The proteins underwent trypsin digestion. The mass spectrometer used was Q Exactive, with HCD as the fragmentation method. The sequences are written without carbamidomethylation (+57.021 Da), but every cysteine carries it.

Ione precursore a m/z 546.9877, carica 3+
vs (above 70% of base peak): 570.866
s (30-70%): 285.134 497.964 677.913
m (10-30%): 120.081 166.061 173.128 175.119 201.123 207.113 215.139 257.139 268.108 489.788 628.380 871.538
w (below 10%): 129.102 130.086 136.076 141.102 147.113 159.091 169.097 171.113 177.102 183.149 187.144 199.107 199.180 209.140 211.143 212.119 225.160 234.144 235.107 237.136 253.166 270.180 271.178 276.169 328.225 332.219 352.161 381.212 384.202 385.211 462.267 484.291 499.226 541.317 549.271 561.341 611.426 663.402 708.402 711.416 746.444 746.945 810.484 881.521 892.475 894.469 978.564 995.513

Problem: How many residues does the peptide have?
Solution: 13 residues in total.

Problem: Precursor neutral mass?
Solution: Taking the proton mass 1.00728 off the m/z and then multiplying by 3 gives 1637.941 Da.

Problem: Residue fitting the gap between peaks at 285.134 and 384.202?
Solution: The observed gap, 99.068, agrees with the residue mass of valine (V), 99.068.

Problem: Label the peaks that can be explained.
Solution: 175.119: y1 | 611.426: y5 | 871.538: y7 | 570.866: y9²⁺ | 628.380: y10²⁺ | 677.913: y11²⁺ | 746.444: y12²⁺ | 497.964: y12³⁺ | 285.134: b2 | 384.202: b3 | 499.226: b4 | 271.178: y2-NH3 | 257.139: a2 | 541.317: parent-NH3³⁺ | 183.149: internal-PI-CO | 209.140: internal-HV-CO | 211.143: internal-PI | 237.136: internal-HV | 352.161: internal-HVD | 484.291: internal-VDLR | 120.081: imm. F | 136.076: imm. Y | 746.945: y12²⁺ iso1

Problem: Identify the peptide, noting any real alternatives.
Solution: FHVDLRPYPIILR
Probability: 99%
Alternative assignments: none close